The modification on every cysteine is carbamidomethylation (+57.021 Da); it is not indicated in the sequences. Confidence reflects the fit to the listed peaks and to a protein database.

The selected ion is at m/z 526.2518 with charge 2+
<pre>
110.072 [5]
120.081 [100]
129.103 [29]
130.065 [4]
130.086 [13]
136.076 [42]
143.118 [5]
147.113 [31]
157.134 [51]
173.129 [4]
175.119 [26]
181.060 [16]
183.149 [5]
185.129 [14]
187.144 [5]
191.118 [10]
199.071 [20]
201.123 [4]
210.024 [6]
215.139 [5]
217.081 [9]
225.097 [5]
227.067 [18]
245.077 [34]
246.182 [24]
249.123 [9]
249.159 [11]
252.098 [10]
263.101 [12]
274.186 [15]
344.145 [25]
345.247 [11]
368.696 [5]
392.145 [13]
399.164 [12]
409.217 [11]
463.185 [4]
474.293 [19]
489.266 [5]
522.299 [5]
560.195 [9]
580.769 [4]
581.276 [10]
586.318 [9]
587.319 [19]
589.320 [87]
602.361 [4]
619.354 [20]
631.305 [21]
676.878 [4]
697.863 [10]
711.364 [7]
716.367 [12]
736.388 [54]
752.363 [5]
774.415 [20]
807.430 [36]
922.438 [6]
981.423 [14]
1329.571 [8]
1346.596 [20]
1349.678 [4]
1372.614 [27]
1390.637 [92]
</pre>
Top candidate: EDAFDEVVK
Match confidence: 0.99
Other candidates: none found
Elemental formula: C46H70N10O18
Precursor error: +2.0 ppm
Intensity explained: 46%
Bond coverage: 7 of 8
Precursor neutral mass: 1050.489 Da
Order not shown by the fragments: E1-D2
Fragment matches:
immonium F	120.081
y1-H2O+	129.103
y1-NH3+	130.086
y1+	147.113
a2+	217.081
b2-H2O+	227.067
b2+	245.077
y2+	246.182
int. FD	263.101
int. DEV	344.145
y3+	345.247
y6++	368.696
int. FDE	392.145
b4+	463.185
y4+	474.293
b5-H2O+	560.195
y5+	589.320
y6+	736.388
y7+	807.430

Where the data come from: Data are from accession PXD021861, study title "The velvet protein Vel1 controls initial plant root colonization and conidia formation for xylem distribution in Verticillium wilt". The origin of the sample is Verticillium dahliae JR2. The sample: strain: JR2; material: mycelium; medium: potato dextrose medium; time: 72 h growth; extract: GFP-Trap affinity pull-down. The protease used was trypsin. Source instrument: Q Exactive HF. These are deconvoluted peaks, so an ion of higher charge, the precursor included, can appear at its 1+ m/z.